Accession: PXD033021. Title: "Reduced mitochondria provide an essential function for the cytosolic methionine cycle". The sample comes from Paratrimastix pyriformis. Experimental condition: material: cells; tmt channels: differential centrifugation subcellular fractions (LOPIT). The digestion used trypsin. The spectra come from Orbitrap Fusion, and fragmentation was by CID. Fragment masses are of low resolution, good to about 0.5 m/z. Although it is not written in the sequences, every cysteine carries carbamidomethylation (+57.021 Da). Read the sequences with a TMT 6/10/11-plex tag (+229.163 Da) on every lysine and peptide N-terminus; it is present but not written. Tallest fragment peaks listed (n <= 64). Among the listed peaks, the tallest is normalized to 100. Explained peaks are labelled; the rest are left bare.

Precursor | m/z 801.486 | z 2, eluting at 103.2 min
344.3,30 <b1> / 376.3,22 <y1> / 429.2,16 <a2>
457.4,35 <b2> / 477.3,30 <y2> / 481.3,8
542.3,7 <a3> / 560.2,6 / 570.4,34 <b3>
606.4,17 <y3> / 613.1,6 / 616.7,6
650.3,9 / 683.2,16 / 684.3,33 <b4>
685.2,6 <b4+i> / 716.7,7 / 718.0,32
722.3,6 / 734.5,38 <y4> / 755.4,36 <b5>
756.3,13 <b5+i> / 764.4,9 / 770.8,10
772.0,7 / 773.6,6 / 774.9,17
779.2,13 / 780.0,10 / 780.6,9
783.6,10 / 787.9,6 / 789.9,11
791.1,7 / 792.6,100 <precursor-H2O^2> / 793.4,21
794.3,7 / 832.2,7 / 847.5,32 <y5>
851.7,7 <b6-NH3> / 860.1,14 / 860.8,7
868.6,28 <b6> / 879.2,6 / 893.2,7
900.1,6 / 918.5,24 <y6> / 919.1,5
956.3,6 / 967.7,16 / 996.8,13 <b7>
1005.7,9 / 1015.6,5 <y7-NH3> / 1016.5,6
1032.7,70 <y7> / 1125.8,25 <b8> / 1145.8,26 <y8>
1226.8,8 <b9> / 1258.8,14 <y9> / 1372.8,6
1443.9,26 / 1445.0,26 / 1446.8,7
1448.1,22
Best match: NLINAIQETK (high)
Formula: C65[13C]8H126N16[15N]2O21 | Calculated mass: 1600.9554 Da | Backbone bonds with an ion: 9 of 9 | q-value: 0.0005 | Organism: Paratrimastix pyriformis | Observed mass: 1600.957 Da | Termini: one end was not made by the enzyme | Order not fixed by the main ion series: none